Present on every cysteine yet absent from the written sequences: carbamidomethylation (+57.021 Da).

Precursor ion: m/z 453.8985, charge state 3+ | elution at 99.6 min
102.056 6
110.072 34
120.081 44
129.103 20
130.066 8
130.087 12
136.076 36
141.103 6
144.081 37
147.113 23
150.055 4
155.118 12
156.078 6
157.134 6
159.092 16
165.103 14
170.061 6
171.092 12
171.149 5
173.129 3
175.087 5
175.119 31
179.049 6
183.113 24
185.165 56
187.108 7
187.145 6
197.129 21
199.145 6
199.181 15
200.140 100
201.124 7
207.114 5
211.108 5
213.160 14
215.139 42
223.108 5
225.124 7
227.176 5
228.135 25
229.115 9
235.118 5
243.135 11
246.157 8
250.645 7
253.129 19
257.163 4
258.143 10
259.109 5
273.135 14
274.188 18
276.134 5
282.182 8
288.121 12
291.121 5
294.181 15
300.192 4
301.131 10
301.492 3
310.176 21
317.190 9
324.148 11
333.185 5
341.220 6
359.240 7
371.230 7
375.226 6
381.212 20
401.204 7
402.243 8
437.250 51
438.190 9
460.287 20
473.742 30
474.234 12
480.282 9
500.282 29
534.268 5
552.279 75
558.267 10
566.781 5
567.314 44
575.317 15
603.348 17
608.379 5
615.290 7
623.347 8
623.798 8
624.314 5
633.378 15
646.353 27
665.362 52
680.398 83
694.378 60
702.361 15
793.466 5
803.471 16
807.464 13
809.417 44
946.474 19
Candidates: {"INWHYADTLAR": "firm"}
Chemical formula: C62H90N18O17
Calculated mass: 1358.6731 Da
Mass error: +0.4 ppm
Backbone bonds with an ion: 10 of 10
Protein: Polyamine-transporting ATPase 13A3 (ATP13A3, A0A8V0YNW3)
Position in protein: 841-851
Order not fixed by the main ion series: none
Fragment annotation: [(175.119, "y1"), (246.157, "y2"), (359.240, "y3"), (460.287, "y4"), (575.317, "y5"), (646.353, "y6"), (809.417, "y7"), (946.474, "y8"), (473.742, "y8++"), (566.781, "y9++"), (623.798, "y10++"), (228.135, "b2"), (558.267, "y9-NH3++"), (615.290, "y10-NH3++"), (211.108, "b2-NH3"), (200.140, "a2"), (288.121, "int(ADT)"), (401.204, "int(ADTL)"), (438.190, "int(NWH)"), (110.072, "Imm-H"), (136.076, "Imm-Y"), (159.092, "Imm-W")]

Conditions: Sample conditions: organism: Gallus gallus; fraction: high-pH fraction 7. Proteins were subjected to digestion with trypsin. The instrument in this experiment was Q Exactive; ions were fragmented by HCD.